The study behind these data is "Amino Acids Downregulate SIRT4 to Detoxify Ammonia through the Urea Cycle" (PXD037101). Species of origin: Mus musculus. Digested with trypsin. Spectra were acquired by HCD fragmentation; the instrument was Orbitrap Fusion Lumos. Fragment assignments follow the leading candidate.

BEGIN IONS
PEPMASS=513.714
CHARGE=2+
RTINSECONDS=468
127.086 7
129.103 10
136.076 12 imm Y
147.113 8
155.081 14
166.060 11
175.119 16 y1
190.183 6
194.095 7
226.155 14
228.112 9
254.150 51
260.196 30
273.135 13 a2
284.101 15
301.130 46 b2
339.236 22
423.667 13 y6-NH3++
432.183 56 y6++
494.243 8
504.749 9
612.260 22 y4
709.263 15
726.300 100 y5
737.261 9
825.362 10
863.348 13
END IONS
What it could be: {"YHNNC[+57.0215]YR": "98%"}
Modifications: carbamidomethylation on C5
Formula: C43H59N15O13S
Share of listed intensity explained: 51%
Backbone bonds with an ion: 4 of 6
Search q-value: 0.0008
Precursor neutral mass: 1025.413 Da
Residues the ladder does not order: N4-Y6